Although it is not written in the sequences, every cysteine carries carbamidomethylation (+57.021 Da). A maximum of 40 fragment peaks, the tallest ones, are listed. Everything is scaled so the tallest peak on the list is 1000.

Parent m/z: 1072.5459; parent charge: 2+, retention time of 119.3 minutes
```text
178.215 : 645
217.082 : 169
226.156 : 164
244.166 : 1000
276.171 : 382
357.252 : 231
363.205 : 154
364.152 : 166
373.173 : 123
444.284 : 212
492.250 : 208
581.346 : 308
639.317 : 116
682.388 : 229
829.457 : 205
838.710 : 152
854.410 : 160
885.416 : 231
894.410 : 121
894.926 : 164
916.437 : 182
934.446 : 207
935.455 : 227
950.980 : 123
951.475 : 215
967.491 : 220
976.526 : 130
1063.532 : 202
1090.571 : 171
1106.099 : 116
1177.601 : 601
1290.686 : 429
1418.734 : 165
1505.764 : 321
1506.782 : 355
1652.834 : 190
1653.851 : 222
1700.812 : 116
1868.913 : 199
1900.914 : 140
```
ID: FKSEFSQLSNFFTHSLPK (secure)
Mods: none | Precursor error: +1.6 ppm | Bonds covered: 15 of 17 | Source protein: Histidine-rich glycoprotein (HRG, F6ZZL9) | Organism: Macaca mulatta | Order not shown by the fragments: F1-K2, P17-K18
Assignments:
```text
178.215 : 645 <n/a>
217.082 : 169 <internal SE>
226.156 : 164 <y2-H2O>
244.166 : 1000 <y2>
276.171 : 382 <b2>
357.252 : 231 <y3>
363.205 : 154 <b3>
364.152 : 166 <internal SEF>
373.173 : 123 <n/a>
444.284 : 212 <y4>
492.250 : 208 <b4>
581.346 : 308 <y5>
639.317 : 116 <b5>
682.388 : 229 <y6>
829.457 : 205 <y7>
838.710 : 152 <n/a>
854.410 : 160 <b7>
885.416 : 231 <b15-H2O++>
894.410 : 121 <b15++>
894.926 : 164 <n/a>
916.437 : 182 <n/a>
934.446 : 207 <n/a>
935.455 : 227 <n/a>
950.980 : 123 <b16++>
951.475 : 215 <b16++ isotope>
967.491 : 220 <b8>
976.526 : 130 <y8>
1063.532 : 202 <parent-H2O++>
1090.571 : 171 <y9>
1106.099 : 116 <n/a>
1177.601 : 601 <y10>
1290.686 : 429 <y11>
1418.734 : 165 <y12>
1505.764 : 321 <y13>
1506.782 : 355 <n/a>
1652.834 : 190 <y14>
1653.851 : 222 <y14 isotope>
1700.812 : 116 <b14>
1868.913 : 199 <y16>
1900.914 : 140 <b16>
```

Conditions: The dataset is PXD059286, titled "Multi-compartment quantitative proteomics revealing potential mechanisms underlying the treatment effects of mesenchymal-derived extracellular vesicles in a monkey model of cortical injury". This one is from Macaca mulatta. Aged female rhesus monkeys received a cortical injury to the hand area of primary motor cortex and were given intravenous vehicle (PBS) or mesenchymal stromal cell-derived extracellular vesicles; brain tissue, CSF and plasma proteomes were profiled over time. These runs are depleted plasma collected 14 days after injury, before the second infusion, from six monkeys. Recorded for this sample: material: depleted plasma; health: cortical injury of primary motor cortex; time: 14 days after injury (before second infusion). The proteins were cleaved with trypsin. The instrument in this experiment was Orbitrap Fusion Lumos; ions were fragmented by HCD.